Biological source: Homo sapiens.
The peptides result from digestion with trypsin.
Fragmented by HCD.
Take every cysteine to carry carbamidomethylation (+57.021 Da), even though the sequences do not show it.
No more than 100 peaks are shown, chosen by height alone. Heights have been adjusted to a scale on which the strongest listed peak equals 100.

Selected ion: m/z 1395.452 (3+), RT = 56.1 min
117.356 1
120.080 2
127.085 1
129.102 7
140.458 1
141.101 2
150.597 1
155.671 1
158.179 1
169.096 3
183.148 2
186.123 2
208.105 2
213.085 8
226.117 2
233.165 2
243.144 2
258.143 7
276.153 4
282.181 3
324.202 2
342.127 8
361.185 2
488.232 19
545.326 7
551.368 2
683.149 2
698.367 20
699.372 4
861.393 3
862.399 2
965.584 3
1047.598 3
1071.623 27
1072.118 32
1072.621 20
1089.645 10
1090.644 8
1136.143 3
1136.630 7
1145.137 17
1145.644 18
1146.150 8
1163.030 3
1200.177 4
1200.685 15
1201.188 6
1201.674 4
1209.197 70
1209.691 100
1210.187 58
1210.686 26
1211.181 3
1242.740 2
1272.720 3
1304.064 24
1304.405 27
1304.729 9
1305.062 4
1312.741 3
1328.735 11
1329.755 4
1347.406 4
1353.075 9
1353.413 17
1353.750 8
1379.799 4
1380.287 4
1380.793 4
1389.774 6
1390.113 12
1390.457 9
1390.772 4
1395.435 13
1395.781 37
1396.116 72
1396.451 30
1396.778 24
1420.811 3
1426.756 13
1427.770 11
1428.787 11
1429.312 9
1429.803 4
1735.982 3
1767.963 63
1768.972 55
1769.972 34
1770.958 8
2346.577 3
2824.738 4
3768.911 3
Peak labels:
m/z 276.153: y2 +EK
m/z 488.232: y4 +PD
m/z 698.367: y6 +PL
m/z 1200.685: y10
m/z 1328.735: y11 +Q
m/z 1209.197: y21^2+
m/z 1379.799: y24^2+ +IID
m/z 243.144: b2 +KN
m/z 1426.756: b13
m/z 1767.963: b16 +IID
m/z 129.102: y1-H2O
m/z 258.143: y2-H2O
m/z 1200.177: y21-H2O^2+
m/z 226.117: b2-NH3
m/z 324.202: b3-H2O
m/z 1389.774: precursor-NH3^3+
m/z 141.101: internal PA-CO
m/z 169.096: internal PA
m/z 213.085: internal PD
m/z 282.181: internal PAI
m/z 342.127: internal PDE
m/z 361.185: internal NVF
m/z 120.080: imm F
m/z 699.372: y6 isotope
m/z 1209.691: y21^2+ isotope
m/z 1210.187: y21^2+ 2nd isotope
m/z 1210.686: y21^2+ 3rd isotope
m/z 1390.113: precursor-NH3^3+ isotope
m/z 1390.457: precursor-NH3^3+ 2nd isotope
m/z 1427.770: b13 isotope
m/z 1768.972: b16 isotope
m/z 1769.972: b16 2nd isotope
Matches:
- KNVFIIGATNRPDIIDPAILRPGRLDQLIYIPLPDEK	low